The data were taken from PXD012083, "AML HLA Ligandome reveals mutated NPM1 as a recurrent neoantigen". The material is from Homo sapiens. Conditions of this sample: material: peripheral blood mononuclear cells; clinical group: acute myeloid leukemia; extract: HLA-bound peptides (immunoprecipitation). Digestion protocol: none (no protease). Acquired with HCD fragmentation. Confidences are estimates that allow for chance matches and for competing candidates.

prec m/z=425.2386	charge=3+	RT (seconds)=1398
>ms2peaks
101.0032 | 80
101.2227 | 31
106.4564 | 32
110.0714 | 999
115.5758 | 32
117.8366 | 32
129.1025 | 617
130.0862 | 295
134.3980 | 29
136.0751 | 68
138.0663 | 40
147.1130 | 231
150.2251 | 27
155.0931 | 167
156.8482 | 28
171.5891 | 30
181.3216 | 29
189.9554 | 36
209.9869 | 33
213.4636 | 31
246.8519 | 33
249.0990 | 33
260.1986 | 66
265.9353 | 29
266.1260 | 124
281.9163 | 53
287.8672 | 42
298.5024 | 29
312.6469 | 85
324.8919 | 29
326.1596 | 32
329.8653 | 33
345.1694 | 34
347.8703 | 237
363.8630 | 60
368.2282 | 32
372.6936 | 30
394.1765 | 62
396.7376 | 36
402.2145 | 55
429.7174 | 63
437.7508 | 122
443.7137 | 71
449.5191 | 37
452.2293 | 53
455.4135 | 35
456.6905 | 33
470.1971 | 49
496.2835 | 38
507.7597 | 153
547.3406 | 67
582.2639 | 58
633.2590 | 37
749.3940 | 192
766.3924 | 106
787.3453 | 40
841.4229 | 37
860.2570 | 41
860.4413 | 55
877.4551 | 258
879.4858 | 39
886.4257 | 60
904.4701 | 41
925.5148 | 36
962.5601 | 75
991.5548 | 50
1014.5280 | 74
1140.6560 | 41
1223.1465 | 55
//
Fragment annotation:
ion	m/z
Imm-H	110.0714
y1-H2O	129.1025
y1-NH3	130.0862
Imm-Y	136.0751
y1	147.1130
b2-NH3	249.0990
y2	260.1986
b2	266.1260
b5^2+	312.6469
b6^2+	394.1765
b7^2+	443.7137
y8-NH3^2+	496.2835
b8^2+	507.7597
internal RYVK	547.3406
b6	787.3453
b7	886.4257
y8-NH3	991.5548
b8	1014.5280
Shortlist: {"HQSDRYVKIK": 0.99}
Mods: none; Mass error: +0.1 ppm; Intensity explained: 52%; Cleavages seen: 6 of 9; Neutral mass: 1272.694 Da; Order not fixed by the main ion series: H1-Q2, S3-R5